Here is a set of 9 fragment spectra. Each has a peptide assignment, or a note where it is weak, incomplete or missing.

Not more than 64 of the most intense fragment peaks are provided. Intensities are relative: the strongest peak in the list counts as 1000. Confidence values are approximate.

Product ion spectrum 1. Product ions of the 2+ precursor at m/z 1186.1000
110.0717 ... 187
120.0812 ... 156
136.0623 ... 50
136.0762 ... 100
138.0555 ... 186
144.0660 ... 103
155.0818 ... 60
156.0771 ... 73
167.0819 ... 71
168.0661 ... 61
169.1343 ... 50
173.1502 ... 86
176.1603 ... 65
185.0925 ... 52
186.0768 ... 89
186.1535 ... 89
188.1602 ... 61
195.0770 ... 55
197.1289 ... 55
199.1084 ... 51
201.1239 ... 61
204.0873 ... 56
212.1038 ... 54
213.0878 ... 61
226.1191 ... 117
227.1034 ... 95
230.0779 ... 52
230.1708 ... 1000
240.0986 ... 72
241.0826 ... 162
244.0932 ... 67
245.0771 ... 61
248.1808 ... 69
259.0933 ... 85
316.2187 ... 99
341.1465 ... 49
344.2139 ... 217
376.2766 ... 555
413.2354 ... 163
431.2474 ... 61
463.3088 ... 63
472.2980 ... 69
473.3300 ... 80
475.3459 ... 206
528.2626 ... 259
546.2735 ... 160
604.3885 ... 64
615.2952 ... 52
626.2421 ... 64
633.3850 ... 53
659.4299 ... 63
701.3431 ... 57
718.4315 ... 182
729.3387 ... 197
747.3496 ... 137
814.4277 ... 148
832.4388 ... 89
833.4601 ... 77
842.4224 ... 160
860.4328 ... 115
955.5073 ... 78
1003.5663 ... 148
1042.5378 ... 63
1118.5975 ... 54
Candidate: (+229.16)-NSDSNLLS(+79.97)LDGLDNEVK(+229.16) (confidence 50%); alternatively (+229.16)-NSDS(+79.97)NLLSLDGLDNEVK(+229.16) (confidence 40%); alternatively (+229.16)-NS(+79.97)DSNLLSLDGLDNEVK(+229.16) (confidence 5%)
The peaks do not settle the modification site.
Annotated peaks for the leading candidate: y1 at 376.2766; y2 at 475.3459; y3 at 604.3885; y4 at 718.4315; y5 at 833.4601; y7 at 1003.5663; y8 at 1118.5975; b1 at 344.2139; b2 at 431.2474; b3 at 546.2735; b5 at 747.3496; b6 at 860.4328; b2-H2O at 413.2354; b3-H2O at 528.2626; b4-H2O at 615.2952; b5-H2O at 729.3387; b6-H2O at 842.4224; b7-H2O at 955.5073; b8-H3PO4 at 1042.5378; a1 at 316.2187; a6 at 832.4388; internal DN at 230.0779; internal NE at 244.0932; tag ion at 230.1708

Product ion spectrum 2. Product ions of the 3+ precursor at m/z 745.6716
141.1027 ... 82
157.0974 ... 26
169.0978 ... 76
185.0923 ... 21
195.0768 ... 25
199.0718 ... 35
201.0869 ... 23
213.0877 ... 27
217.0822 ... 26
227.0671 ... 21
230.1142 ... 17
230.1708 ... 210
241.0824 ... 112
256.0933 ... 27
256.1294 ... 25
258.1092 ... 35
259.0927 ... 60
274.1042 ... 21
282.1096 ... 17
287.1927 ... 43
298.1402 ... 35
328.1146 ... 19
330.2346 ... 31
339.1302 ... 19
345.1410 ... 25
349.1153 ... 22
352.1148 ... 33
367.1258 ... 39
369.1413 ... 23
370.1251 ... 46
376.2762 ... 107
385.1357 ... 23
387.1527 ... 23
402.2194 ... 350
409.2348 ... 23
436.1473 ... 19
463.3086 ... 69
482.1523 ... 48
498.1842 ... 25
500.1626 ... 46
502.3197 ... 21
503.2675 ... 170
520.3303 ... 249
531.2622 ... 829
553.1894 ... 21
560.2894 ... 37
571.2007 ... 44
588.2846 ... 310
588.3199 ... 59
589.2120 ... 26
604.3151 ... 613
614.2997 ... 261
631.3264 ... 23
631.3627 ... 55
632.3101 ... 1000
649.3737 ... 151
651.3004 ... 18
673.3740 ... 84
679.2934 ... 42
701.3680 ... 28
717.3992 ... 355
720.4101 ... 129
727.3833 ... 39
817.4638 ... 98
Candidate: no peptide assigned

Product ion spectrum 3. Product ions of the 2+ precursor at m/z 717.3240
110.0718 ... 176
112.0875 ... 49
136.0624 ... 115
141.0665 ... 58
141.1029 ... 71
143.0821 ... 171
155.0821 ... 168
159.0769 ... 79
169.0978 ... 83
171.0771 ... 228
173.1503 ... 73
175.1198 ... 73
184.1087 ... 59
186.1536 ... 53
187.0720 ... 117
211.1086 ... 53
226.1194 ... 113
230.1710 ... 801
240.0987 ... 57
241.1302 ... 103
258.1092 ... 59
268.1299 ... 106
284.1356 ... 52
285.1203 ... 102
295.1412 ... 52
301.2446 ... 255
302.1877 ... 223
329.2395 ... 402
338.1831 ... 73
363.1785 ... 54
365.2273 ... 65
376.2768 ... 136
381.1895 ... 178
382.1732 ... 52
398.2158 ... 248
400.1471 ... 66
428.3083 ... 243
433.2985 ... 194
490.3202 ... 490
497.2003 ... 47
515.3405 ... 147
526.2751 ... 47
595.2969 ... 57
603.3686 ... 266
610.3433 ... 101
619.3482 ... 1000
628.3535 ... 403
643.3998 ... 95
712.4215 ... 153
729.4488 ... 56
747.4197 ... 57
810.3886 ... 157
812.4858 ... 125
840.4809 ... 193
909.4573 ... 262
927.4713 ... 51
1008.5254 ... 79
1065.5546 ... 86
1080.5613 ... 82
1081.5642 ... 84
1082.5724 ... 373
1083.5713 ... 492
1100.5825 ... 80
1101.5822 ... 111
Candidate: (+229.16)-VVSQS(+79.97)QPGS(+79.97)R (confidence 98%)
Chemical formula: C50[13C]4H95N16[15N]O24P2
Calculated monoisotopic mass: 1432.6316 Da
Precursor mass error: +1.3 ppm
Annotated peaks: y1 at 175.1198; b1 at 329.2395; b2 at 428.3083; b3 at 515.3405; b4 at 643.3998; y4-H3PO4 at 398.2158; y5-H3PO4 at 526.2751; b5-H3PO4 at 712.4215; b6-H3PO4 at 840.4809; a1 at 301.2446; imm R-NH3 at 112.0875; tag ion at 230.1710

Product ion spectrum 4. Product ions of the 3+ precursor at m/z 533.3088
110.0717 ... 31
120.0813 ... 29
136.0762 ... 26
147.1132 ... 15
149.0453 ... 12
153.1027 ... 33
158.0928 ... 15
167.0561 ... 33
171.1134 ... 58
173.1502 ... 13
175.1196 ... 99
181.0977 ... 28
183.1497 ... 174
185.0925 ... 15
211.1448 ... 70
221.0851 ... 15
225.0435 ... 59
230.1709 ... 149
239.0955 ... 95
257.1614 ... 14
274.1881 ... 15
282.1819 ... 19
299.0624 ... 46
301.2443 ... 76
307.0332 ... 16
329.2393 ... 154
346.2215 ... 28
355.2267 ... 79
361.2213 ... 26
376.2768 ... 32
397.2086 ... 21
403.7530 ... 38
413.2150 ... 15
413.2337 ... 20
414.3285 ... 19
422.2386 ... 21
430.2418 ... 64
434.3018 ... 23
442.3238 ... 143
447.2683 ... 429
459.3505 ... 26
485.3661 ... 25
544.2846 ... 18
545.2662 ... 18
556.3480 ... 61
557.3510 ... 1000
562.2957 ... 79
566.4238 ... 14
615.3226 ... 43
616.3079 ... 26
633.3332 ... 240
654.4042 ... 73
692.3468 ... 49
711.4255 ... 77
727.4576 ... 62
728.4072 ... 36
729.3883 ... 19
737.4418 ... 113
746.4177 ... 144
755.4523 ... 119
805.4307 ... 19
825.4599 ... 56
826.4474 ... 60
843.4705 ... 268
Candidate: no peptide assigned

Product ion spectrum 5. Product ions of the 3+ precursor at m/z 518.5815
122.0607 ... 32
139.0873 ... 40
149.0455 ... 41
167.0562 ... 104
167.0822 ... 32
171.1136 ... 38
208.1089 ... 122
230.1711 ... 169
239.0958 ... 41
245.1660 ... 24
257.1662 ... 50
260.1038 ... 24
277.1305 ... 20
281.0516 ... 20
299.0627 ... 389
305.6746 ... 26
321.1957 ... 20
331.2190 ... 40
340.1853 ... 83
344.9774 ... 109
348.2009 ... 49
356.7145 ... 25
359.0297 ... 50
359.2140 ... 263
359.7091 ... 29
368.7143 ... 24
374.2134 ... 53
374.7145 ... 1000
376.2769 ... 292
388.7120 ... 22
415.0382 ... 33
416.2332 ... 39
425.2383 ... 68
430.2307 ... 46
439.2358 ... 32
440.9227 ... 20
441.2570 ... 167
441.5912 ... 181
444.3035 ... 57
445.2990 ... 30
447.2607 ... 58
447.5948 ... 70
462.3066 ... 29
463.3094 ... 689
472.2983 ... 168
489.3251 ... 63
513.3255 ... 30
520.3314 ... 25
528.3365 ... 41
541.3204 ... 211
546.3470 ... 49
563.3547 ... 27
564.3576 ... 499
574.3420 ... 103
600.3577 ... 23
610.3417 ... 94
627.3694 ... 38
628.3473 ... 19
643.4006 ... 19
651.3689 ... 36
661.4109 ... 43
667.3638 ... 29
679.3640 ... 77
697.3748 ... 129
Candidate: (+229.16)-EIS(+79.97)SS(+79.97)PTSK(+229.16) (confidence 70%); alternatively (+229.16)-EISS(+79.97)S(+79.97)PTSK(+229.16) (confidence 25%)
The peaks do not settle the modification site.
Taxon: Mus musculus
Annotated peaks for the leading candidate: y1 at 376.2769; y2 at 463.3094; y3 at 564.3576; y4 at 661.4109; b1 at 359.2140; b2 at 472.2983; y2-H2O at 445.2990; y3-H2O at 546.3470; y4-H2O at 643.4006; b3-H3PO4 at 541.3204; b4-H3PO4 at 628.3473; a2 at 444.3035; tag ion at 230.1711

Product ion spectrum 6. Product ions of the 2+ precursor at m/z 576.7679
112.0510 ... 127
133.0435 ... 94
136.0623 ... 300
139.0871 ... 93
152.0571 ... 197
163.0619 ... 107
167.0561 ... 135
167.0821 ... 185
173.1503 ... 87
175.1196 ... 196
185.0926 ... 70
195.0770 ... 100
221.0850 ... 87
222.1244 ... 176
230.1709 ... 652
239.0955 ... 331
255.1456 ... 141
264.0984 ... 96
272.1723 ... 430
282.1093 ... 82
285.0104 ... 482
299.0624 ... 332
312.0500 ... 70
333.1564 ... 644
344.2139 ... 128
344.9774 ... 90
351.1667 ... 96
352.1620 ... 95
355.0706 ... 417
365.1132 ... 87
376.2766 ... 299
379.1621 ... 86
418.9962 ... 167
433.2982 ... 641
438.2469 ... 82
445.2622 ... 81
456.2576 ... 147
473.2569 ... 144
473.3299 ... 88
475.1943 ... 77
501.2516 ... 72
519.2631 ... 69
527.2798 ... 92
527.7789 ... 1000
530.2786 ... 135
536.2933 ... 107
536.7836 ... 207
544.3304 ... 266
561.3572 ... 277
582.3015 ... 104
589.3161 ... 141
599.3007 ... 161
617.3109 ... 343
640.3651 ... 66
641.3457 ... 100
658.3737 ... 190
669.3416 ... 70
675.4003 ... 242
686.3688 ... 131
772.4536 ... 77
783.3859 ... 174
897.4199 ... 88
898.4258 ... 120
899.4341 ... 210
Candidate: (+229.16)-NEGSPS(+79.97)PR (confidence 70%); alternatively (+229.16)-NEGS(+79.97)PSPR (confidence 30%)
The peaks do not settle the modification site.
Taxon: Mus musculus
Annotated peaks for the leading candidate: y1 at 175.1196; y2 at 272.1723; b1 at 344.2139; b2 at 473.2569; b3 at 530.2786; b4 at 617.3109; y2-NH3 at 255.1456; y4-H3PO4 at 438.2469; y6-H3PO4 at 582.3015; b4-H2O at 599.3007; b6-H3PO4 at 783.3859; a2 at 445.2622; a4 at 589.3161; p-H3PO4^2 at 527.7789; tag ion at 230.1709

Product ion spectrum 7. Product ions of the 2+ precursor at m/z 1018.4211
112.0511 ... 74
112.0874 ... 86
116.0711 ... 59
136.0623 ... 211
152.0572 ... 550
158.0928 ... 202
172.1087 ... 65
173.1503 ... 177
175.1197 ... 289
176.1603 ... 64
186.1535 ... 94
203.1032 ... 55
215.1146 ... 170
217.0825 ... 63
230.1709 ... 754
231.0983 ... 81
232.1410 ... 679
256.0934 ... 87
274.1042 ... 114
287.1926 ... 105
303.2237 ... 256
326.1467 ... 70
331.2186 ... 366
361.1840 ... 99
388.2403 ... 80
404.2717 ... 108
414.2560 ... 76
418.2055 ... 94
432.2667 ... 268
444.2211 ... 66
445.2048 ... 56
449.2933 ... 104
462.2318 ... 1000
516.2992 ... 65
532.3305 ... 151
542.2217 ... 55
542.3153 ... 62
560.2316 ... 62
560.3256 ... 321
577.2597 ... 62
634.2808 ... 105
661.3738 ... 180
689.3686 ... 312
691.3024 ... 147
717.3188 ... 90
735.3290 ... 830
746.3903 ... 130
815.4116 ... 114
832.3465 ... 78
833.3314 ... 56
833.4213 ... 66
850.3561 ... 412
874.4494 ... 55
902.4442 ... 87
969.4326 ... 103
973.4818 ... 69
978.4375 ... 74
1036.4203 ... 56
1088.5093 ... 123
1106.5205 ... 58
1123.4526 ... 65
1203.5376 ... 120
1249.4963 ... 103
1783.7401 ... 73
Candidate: (+229.16)-TTQEGSS(+79.97)ADDTGDTEGR (confidence 60%); alternatively (+229.16)-TTQEGS(+79.97)SADDTGDTEGR (confidence 40%)
The peaks do not settle the modification site.
Taxon: Mus musculus
Annotated peaks for the leading candidate: y1 at 175.1197; y2 at 232.1410; y3 at 361.1840; y4 at 462.2318; y5 at 577.2597; y6 at 634.2808; y7 at 735.3290; y8 at 850.3561; y10 at 1036.4203; b1 at 331.2186; b2 at 432.2667; b3 at 560.3256; b4 at 689.3686; b5 at 746.3903; b6 at 833.4213; y1-NH3 at 158.0928; y2-NH3 at 215.1146; y4-H2O at 444.2211; y4-NH3 at 445.2048; y5-NH3 at 560.2316; y7-H2O at 717.3188; y8-H2O at 832.3465; y8-NH3 at 833.3314; y13-H3PO4 at 1249.4963; b2-H2O at 414.2560; b3-H2O at 542.3153; b6-H2O at 815.4116; b7-H3PO4 at 902.4442; b8-H3PO4 at 973.4818; b9-H3PO4 at 1088.5093; b10-H3PO4 at 1203.5376; a1 at 303.2237; a2 at 404.2717; a3 at 532.3305; a4 at 661.3738; p-H3PO4^2 at 969.4326; internal TE-CO at 203.1032; internal DT at 217.0825; internal TE at 231.0983; internal EGS-H2O at 256.0934; internal EGS at 274.1042; imm R-NH3 at 112.0874; tag ion at 230.1709

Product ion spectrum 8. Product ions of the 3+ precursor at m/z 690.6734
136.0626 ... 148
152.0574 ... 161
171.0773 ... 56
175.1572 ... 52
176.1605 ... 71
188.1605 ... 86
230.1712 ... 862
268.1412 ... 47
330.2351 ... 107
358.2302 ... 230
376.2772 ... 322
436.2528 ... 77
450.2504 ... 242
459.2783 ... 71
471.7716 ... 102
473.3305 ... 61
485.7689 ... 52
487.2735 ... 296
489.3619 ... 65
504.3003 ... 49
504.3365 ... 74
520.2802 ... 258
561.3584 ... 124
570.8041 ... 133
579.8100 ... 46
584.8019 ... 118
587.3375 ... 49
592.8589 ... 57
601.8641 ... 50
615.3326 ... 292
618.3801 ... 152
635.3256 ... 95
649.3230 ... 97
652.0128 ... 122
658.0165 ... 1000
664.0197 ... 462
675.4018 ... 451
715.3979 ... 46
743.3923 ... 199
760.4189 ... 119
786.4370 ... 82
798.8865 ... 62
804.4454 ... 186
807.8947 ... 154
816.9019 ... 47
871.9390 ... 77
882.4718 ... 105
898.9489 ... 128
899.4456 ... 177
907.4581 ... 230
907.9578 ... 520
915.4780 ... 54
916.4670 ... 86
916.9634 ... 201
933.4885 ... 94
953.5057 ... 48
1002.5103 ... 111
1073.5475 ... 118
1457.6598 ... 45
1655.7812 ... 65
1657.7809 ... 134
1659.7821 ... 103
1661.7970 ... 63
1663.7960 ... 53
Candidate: (+229.16)-QEQQRAS(+79.97)EEGGGQK(+229.16) (confidence 99%)
Chemical formula: C75[13C]8H139N24[15N]2O33P
Calculated monoisotopic mass: 2068.9945 Da
Precursor mass error: +1.9 ppm
Taxon: Mus musculus
Annotated peaks: y1 at 376.2772; y2 at 504.3365; y3 at 561.3584; y4 at 618.3801; y5 at 675.4018; y6 at 804.4454; y7 at 933.4885; b1 at 358.2302; b2 at 487.2735; b3 at 615.3326; b4 at 743.3923; b5^2 at 450.2504; b6^2 at 485.7689; y6-H2O at 786.4370; y7-H2O at 915.4780; y7-NH3 at 916.4670; y8-H3PO4 at 1002.5103; y9-H3PO4 at 1073.5475; b5-NH3 at 882.4718; b6-NH3 at 953.5057; b7-H3PO4^2 at 520.2802; b8-H3PO4^2 at 584.8019; b9-H3PO4^2 at 649.3230; b13-H3PO4^2 at 798.8865; a1 at 330.2351; a2 at 459.2783; a3 at 587.3375; a4 at 715.3979; p-H3PO4^3 at 658.0165; tag ion at 230.1712

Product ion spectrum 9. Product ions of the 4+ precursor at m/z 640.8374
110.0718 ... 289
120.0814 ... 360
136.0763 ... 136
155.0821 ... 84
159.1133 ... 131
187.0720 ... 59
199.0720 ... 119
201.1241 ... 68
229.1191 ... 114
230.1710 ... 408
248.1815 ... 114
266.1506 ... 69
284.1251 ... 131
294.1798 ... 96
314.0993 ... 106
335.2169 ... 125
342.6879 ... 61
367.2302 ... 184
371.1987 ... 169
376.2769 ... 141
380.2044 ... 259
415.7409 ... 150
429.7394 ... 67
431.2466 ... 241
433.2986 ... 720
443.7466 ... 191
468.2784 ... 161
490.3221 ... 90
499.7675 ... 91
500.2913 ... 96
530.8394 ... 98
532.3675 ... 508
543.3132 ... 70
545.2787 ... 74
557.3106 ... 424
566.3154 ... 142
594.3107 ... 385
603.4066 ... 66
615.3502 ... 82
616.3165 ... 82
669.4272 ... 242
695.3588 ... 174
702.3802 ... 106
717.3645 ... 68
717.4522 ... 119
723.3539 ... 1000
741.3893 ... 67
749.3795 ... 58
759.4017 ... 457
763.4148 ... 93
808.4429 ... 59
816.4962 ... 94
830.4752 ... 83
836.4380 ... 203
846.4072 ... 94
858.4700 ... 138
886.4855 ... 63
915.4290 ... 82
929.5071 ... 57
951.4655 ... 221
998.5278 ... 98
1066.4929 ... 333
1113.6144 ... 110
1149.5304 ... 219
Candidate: unknown

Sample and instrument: The sample material stems from Mus musculus. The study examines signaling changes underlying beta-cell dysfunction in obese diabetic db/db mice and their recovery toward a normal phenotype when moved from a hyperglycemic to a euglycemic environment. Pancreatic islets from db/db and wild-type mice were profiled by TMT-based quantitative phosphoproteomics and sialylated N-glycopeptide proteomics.